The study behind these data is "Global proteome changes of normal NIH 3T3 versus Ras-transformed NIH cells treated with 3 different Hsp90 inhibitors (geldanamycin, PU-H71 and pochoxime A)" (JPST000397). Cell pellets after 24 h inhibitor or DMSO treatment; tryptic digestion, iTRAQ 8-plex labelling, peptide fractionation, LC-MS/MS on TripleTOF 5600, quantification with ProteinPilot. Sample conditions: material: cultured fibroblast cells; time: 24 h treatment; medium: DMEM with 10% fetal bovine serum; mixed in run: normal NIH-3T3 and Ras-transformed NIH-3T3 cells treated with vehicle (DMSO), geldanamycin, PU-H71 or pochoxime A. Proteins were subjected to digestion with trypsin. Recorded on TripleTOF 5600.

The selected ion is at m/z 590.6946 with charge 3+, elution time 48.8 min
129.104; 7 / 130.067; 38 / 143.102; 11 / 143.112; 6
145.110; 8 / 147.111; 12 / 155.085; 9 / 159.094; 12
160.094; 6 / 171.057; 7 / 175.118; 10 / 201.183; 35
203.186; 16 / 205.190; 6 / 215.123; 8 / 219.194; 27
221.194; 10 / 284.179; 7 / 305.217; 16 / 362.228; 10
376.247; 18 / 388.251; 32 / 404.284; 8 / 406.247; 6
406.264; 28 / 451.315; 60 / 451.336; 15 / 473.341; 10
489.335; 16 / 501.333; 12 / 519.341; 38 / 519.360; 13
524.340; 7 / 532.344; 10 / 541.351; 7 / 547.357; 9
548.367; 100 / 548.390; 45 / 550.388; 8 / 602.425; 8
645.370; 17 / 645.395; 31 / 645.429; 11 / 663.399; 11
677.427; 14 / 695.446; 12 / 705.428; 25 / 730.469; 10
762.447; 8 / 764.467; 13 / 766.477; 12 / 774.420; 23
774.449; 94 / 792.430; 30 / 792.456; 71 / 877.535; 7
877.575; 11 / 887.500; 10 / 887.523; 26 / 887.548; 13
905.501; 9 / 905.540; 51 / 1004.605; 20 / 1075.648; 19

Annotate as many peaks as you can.
159.094 -> Imm-W; 406.264 -> b1; 451.315 -> y1; 501.333 -> b2-H2O; 519.341 -> b2; 548.367 -> y2; 677.427 -> a3; 695.446 -> y3; 705.428 -> b3; 766.477 -> y4; 774.449 -> b4-H2O; 792.456 -> b4; 887.523 -> b5-H2O; 905.540 -> b5; 1004.605 -> b6; 1075.648 -> b7

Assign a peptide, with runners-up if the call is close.
(+304.21)-TLWSLVAFPK(+304.21) (0.99)

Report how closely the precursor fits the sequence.
Expected m/z 590.6973; deviation -4.6 ppm.

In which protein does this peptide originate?
Cullin-5 (Cul5, Q9D5V5), residues 633 to 642.

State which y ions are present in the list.
y1, y2, y3 and y4.

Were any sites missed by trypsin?
Count: 0.